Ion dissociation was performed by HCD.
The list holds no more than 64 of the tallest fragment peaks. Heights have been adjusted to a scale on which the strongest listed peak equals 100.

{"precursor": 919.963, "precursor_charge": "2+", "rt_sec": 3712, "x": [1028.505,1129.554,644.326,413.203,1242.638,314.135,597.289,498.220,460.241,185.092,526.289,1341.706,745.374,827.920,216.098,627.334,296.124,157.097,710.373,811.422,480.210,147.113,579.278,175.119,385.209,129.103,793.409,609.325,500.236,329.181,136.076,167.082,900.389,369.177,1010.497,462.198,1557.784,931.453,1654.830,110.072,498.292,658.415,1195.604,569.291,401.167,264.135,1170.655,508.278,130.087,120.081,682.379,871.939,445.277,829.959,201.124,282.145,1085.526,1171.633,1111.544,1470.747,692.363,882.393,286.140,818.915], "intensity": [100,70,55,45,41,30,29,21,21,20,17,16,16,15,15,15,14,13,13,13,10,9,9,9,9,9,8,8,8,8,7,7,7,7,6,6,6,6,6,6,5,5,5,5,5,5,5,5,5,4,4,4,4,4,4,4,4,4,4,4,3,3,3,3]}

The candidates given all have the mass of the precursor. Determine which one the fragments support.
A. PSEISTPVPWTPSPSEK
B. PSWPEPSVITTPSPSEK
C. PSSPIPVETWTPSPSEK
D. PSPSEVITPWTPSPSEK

D fits best.

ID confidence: 99%
Peak identities: 129.103 is y1-H2O; 130.087 is y1-NH3; 147.113 is y1; 157.097 is a2; 167.082 is b2-H2O; 185.092 is b2; 264.135 is b3-H2O; 282.145 is b3; 286.140 is int TPS; 296.124 is int PSE-H2O; 314.135 is int PSE; 369.177 is b4; 401.167 is int SPSE; 413.203 is int PSEV; 460.241 is y4; 480.210 is b5-H2O; 498.220 is b5; 526.289 is int PSEVI; 569.291 is a6; 579.278 is b6-H2O; 597.289 is b6; 627.334 is int PSEVIT; 644.326 is y6; 682.379 is a7; 692.363 is b7-H2O; 710.373 is b7; 745.374 is y7; 793.409 is b8-H2O; 811.422 is b8; 818.915 is y15-H2O 2+; 827.920 is y15 2+; 931.453 is y8; 1010.497 is y9-H2O; 1028.505 is y9; 1111.544 is y10-H2O; 1129.554 is y10; 1195.604 is b11; 1242.638 is y11; 1341.706 is y12; 1470.747 is y13; 1557.784 is y14; 1654.830 is y15